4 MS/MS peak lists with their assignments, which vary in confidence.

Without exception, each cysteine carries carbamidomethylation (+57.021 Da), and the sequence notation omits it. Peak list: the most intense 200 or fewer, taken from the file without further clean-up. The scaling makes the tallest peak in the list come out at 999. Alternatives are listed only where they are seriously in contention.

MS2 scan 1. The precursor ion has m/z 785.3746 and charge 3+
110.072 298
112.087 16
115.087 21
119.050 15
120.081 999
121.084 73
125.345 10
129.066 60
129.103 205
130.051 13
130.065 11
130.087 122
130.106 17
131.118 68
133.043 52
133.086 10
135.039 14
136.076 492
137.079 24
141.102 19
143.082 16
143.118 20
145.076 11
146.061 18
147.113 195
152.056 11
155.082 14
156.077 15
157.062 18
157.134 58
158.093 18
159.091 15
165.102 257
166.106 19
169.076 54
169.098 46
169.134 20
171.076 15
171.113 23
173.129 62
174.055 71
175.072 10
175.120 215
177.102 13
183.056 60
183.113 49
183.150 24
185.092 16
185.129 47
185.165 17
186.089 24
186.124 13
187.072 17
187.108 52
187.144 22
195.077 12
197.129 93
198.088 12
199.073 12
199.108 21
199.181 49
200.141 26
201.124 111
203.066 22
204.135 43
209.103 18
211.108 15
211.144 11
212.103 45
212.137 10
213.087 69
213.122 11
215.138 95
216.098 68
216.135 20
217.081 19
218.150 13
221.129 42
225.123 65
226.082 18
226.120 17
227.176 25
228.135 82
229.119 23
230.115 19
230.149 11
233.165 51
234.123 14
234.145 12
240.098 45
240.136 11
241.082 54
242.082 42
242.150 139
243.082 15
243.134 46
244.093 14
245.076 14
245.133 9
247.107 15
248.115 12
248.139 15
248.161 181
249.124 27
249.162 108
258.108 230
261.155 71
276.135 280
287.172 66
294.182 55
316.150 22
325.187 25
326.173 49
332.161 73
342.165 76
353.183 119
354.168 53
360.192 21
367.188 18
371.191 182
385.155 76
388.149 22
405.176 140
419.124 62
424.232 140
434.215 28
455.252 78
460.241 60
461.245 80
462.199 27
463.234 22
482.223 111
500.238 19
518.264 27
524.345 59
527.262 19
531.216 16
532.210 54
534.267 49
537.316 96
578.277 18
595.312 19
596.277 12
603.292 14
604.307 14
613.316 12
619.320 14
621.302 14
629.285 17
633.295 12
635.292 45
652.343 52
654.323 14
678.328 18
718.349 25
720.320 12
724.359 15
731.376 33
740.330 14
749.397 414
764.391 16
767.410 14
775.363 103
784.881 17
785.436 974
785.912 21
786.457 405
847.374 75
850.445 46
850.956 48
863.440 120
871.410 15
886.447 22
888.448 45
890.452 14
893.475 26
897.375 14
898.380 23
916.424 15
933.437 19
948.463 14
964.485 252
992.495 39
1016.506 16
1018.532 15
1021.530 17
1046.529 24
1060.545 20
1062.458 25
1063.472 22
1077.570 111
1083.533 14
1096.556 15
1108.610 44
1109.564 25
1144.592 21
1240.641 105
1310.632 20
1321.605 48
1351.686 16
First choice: FQELQELQYLTNPDLHAS(+79.97)K 90%
Assignments: imm. H = 110.072, imm. F = 120.081, imm. F isotope = 121.084, y1-H2O+ = 129.103, y1-NH3+ = 130.087, imm. Y = 136.076, imm. Y isotope = 137.079, y1+ = 147.113, int. PD-CO = 185.092, int. LT-CO = 187.144, int. LT-H2O = 197.129, int. TN-H2O = 198.088, int. DL-CO = 201.124, int. HA = 209.103, int. NP = 212.103, int. PD = 213.087, int. LT = 215.138, int. TN = 216.098, y2-H3PO4+ = 216.135, int. EL-H2O = 225.123, int. DL = 229.119, int. QE-CO = 230.115, int. QE-H2O = 240.098, int. LQ = 242.150, int. EL = 243.134, a2+ = 248.139, int. QE = 258.108, b2+ = 276.135, y3-H3PO4+ = 287.172, int. PDL = 326.173, int. QEL-H2O = 353.183, int. QEL = 371.191, b3-NH3+ = 388.149, b3+ = 405.176, y4-H3PO4+ = 424.232, int. PDLH = 463.234, int. ELQE = 500.238, b4+ = 518.264, int. PDLHA = 534.267, y5-H3PO4+ = 537.316, y5+ = 635.292, y6-H3PO4+ = 652.343, y7-H3PO4+ = 749.397, b6+ = 775.363, y7+ = 847.374, y8-H3PO4+ = 863.440, b7-NH3+ = 871.410, b7+ = 888.448, y9-H3PO4+ = 964.485, b8+ = 1016.506, y9+ = 1062.458, y10-H3PO4+ = 1077.570, y11-H3PO4+ = 1240.641

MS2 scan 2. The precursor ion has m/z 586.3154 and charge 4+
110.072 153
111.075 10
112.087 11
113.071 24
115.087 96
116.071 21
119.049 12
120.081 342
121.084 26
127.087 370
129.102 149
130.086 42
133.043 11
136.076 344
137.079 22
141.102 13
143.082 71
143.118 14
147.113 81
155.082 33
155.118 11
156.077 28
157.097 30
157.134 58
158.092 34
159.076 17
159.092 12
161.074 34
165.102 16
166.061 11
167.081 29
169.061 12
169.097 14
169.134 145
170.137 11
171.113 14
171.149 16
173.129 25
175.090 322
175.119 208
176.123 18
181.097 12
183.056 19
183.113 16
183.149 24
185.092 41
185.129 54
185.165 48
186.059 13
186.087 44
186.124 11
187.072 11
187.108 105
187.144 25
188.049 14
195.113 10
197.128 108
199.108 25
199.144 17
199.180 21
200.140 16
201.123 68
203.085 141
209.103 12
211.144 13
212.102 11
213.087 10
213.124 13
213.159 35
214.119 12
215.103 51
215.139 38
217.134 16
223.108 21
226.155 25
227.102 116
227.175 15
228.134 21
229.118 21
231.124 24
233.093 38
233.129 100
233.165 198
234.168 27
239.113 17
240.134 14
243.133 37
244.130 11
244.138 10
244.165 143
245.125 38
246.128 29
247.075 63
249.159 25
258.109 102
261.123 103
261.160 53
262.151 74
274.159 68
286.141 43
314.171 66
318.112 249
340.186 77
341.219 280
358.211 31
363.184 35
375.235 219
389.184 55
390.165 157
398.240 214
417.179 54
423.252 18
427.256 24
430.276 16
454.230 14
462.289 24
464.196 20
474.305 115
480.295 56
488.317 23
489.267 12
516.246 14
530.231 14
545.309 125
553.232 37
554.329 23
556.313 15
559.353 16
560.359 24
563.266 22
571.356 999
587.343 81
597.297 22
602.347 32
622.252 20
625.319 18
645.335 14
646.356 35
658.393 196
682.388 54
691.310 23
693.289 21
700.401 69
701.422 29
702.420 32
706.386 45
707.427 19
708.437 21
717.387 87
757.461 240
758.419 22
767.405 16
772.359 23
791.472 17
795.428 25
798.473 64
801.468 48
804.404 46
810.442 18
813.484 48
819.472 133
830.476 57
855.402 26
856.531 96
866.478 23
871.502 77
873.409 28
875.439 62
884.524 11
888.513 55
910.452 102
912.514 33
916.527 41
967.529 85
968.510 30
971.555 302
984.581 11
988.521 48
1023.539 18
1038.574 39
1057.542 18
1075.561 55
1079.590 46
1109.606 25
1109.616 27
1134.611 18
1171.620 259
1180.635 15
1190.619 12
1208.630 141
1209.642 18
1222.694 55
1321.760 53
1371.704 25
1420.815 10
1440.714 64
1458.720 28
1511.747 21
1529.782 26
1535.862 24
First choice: KHTLPELPYEYSALEPVISR 99%
Assignments: imm. H = 110.072, imm. H isotope = 111.075, imm. R-NH3 = 112.087, imm. Y = 136.076, imm. Y isotope = 137.079, y1-NH3+ = 158.092, y1+ = 175.119, y1+ isotope = 176.123, y2-H2O+ = 244.138, y2-NH3+ = 245.125, y2+ = 262.151, int. ALE = 314.171, int. LPE = 340.186, y3-NH3+ = 358.211, y3+ = 375.235, int. PYE = 390.165, y7-H2O++ = 398.240, y4+ = 474.305, b4+ = 480.295, int. PYEY = 553.232, y5-NH3+ = 554.329, y5+ = 571.356, y6-H2O+ = 682.388, y6+ = 700.401, b6+ = 706.386, b7-H2O+ = 801.468, y7+ = 813.484, b7+ = 819.472, y8+ = 884.524, b8+ = 916.527, y9+ = 971.555, y17++ = 988.521, b19-H2O++ = 1075.561, b9+ = 1079.590, y10+ = 1134.611, precursor++ = 1171.620, a10+ = 1180.635, b10-H2O+ = 1190.619, b10+ = 1208.630, b10+ isotope = 1209.642, b11+ = 1371.704, b12-H2O+ = 1440.714, b12+ = 1458.720, b13-H2O+ = 1511.747

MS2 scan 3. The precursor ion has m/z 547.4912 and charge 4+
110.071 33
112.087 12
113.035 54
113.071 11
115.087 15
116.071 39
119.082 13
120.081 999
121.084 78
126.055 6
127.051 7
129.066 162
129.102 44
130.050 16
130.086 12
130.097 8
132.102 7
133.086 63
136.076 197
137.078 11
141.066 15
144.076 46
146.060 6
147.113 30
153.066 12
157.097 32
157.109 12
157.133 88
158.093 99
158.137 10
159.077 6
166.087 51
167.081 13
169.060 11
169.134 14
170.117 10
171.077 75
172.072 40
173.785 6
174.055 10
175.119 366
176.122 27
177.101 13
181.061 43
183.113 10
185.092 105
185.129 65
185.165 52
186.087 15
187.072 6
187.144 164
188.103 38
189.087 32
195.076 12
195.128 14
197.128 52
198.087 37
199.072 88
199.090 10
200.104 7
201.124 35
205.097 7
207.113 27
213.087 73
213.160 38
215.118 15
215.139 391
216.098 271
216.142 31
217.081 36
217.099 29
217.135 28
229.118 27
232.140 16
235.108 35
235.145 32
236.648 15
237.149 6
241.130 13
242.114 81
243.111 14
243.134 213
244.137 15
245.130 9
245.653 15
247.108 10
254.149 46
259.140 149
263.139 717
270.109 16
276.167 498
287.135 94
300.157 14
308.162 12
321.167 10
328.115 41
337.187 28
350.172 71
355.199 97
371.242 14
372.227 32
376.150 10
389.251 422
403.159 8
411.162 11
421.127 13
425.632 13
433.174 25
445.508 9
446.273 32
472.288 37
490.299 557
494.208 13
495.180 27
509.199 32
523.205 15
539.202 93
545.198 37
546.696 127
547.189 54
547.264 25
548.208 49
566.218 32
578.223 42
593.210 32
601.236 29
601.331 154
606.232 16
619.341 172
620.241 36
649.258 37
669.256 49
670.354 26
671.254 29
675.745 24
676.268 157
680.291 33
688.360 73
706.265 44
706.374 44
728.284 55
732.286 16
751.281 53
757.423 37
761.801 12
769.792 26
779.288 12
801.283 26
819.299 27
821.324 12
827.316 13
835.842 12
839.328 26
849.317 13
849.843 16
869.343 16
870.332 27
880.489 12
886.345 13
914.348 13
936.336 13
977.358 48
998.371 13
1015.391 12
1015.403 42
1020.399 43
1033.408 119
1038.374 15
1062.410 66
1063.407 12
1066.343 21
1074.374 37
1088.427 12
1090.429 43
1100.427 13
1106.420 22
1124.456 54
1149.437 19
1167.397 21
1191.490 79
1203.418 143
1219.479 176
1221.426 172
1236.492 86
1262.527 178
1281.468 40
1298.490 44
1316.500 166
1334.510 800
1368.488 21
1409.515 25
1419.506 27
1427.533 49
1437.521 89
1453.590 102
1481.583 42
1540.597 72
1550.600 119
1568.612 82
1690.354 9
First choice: IEIESFFEGEDFSETLTR + a calcium ion in place of two protons (+37.947 Da) (site open) 90%
Assignments: imm. R-NH3 = 112.087, imm. F = 120.081, imm. F isotope = 121.084, y1-H2O+ = 157.109, y1-NH3+ = 158.093, int. GE-CO = 159.077, int. GE-H2O = 169.060, y1+ = 175.119, y1+ isotope = 176.122, int. GE = 187.072, int. ES-CO = 189.087, y3++ = 195.128, int. ES-H2O = 199.072, int. SF-CO = 207.113, a2+ = 215.139, a2+ isotope = 216.142, int. ES = 217.081, int. SF-H2O = 217.099, int. SF = 235.108, y4-H2O++ = 236.648, y4-H2O++ isotope = 237.149, b2+ = 243.134, b2+ isotope = 244.137, y4++ = 245.653, y2-NH3+ = 259.140, y2+ = 276.167, y3-H2O+ = 371.242, y3-NH3+ = 372.227, y3+ = 389.251, y4-H2O+ = 472.288, y4+ = 490.299, y5-H2O+ = 601.331, y5+ = 619.341, y6-H2O+ = 688.360, y6+ = 706.374, b8-H2O+ = 1015.403, a10+ = 1191.490, b10+ = 1219.479, b11-H2O+ = 1316.500, b11+ = 1334.510, a12+ = 1453.590, b12+ = 1481.583, b13-H2O+ = 1550.600, b13+ = 1568.612

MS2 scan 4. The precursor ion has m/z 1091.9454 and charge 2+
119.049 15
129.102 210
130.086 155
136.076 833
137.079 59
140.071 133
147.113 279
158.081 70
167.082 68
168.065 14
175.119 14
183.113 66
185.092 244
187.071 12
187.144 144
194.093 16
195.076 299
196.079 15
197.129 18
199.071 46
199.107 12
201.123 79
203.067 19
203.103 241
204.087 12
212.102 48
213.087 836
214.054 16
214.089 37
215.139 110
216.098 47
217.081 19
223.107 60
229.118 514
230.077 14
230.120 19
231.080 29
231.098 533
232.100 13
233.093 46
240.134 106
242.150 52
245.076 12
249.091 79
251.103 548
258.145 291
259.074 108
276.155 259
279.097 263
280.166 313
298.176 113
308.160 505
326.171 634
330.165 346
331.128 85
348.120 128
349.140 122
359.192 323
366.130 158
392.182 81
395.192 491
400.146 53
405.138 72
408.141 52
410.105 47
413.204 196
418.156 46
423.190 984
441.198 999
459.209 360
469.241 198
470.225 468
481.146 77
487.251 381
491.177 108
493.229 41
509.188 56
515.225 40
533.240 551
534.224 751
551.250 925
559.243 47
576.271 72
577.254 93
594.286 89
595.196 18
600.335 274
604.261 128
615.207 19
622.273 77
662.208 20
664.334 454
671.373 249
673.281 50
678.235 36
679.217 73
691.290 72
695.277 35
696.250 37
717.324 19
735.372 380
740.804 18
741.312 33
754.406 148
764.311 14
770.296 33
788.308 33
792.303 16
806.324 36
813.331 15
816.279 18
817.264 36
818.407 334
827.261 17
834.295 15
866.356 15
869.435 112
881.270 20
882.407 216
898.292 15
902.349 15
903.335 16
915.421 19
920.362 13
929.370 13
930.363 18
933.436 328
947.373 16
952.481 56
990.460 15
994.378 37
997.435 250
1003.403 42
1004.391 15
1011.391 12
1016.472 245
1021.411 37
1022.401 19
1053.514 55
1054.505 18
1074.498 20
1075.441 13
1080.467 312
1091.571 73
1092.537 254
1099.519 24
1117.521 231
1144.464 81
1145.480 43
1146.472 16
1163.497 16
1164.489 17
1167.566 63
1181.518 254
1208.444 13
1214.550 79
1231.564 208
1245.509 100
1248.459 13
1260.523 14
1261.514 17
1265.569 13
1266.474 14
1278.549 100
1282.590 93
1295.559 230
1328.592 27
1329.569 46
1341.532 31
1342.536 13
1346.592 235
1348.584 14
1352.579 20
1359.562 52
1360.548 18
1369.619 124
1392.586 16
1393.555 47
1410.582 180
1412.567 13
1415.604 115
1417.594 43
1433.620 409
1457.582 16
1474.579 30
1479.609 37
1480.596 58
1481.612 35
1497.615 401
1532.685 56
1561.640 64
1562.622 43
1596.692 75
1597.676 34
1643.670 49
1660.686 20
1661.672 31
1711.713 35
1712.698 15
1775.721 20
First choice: ETLDYSDNTM(+31.99)DMAIQM(+15.99)EK 60% or ETLDYSDNTMDM(+31.99)AIQM(+15.99)EK 25%
Assignments (first sequence): y1-H2O+ = 129.102, y1-NH3+ = 130.086, imm. Y = 136.076, imm. Y isotope = 137.079, y1+ = 147.113, int. TL-CO = 187.144, int. TL-H2O = 197.129, int. LD-CO = 201.123, int. SD = 203.067, a2+ = 203.103, b2-H2O+ = 213.087, b2-H2O+ isotope = 214.089, int. TL = 215.139, int. NT = 216.098, int. YS-CO = 223.107, int. LD = 229.118, int. DN = 230.077, int. LD isotope = 230.120, b2+ = 231.098, b2+ isotope = 232.100, int. YS-H2O = 233.093, int. IQ = 242.150, int. YS = 251.103, y2-H2O+ = 258.145, y2+ = 276.155, int. DY = 279.097, b3-H2O+ = 326.171, int. TLD = 330.165, int. DNT = 331.128, int. DYS-H2O = 348.120, y3-CH4SO+ = 359.192, int. DYS = 366.130, int. LDY = 392.182, int. M(+31.99)DM = 410.105, int. SDNT = 418.156, y3+ = 423.190, b4-H2O+ = 441.198, b4+ = 459.209, int. M(+31.99)DMA = 481.146, y4-CH4SO+ = 487.251, int. TLDY = 493.229, y4-H2O+ = 533.240, y4-NH3+ = 534.224, y4+ = 551.250, y5-CH4SO+ = 600.335, b5-H2O+ = 604.261, b5+ = 622.273, y5+ = 664.334, y6-CH4SO+ = 671.373, b6-H2O+ = 691.290, y6+ = 735.372, b7-H2O+ = 806.324, y15++ = 920.362, b9-H2O+ = 1021.411, b9-NH3+ = 1022.401, y9-CH4SO+ = 1080.467, y9+ = 1144.464, y10-CH4SO+ = 1181.518, y10+ = 1245.509, y11-CH4SO+ = 1295.559, y11+ = 1359.562, y12-CH4SO+ = 1410.582, y12+ = 1474.579, y13-CH4SO+ = 1497.615, y14-CH4SO+ = 1660.686, y15-CH4SO+ = 1775.721

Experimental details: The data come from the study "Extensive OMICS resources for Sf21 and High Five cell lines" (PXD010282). The study covers Spodoptera frugiperda and Trichoplusia ni. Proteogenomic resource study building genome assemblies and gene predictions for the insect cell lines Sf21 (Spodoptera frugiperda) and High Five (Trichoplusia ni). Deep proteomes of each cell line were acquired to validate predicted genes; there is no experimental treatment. The protease here was trypsin. The software merged each recognised isotope cluster into one peak at charge 1.